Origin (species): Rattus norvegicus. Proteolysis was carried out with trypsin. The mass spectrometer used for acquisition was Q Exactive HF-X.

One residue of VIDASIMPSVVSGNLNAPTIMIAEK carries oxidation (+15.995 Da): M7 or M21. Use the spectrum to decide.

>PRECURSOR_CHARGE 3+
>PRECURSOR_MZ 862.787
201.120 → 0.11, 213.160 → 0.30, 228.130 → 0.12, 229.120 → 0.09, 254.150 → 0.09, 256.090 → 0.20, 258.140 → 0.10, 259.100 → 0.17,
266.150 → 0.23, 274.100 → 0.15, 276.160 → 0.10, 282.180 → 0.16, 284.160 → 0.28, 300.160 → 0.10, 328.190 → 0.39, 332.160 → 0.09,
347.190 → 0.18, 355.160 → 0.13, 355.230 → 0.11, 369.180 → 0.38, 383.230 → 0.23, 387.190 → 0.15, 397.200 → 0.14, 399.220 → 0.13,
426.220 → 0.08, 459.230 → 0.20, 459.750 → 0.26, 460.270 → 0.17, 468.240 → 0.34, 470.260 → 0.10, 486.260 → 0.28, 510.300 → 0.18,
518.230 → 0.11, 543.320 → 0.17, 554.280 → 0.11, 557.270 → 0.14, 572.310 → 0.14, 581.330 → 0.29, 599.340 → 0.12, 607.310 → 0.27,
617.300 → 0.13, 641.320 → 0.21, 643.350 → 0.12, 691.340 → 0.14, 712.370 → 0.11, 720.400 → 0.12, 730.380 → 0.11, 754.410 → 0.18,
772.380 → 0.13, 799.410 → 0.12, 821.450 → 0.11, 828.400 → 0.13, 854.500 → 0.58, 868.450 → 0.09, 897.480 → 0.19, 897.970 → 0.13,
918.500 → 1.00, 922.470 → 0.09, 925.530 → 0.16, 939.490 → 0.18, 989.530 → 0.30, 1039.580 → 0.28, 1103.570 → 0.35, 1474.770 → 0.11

The assignment to M21 agrees with y8 at 918.500, y9 at 989.530 and y10 at 1103.570, while the assignment to M7 does not. The modified residue is M21: VIDASIMPSVVSGNLNAPTIM[Oxidation]IAEK.

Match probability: 99%
Identified fragments: 213.160 = b2, 229.120 = internal-ID, 258.140 = y2-H2O, 266.150 = internal-PSV-H2O, 276.160 = y2, 284.160 = internal-PSV, 328.190 = b3, 347.190 = y3, 383.230 = internal-PSVV, 387.190 = internal-IDAS, 399.220 = b4, 459.230 = internal-PTIM[Oxidation], 459.750 = y8++, 460.270 = y4, 468.240 = b5-H2O, 470.260 = internal-PSVVS, 486.260 = b5, 572.310 = internal-PTIM[Oxidation]I, 581.330 = b6-H2O, 599.340 = b6, 607.310 = y5, 643.350 = internal-PTIM[Oxidation]IA, 712.370 = b7-H2O, 720.400 = y6, 730.380 = b7, 821.450 = y7, 854.500 = y8-CH4SO, 918.500 = y8, 925.530 = y9-CH4SO, 989.530 = y9, 1039.580 = y10-CH4SO, 1103.570 = y10, 1474.770 = y14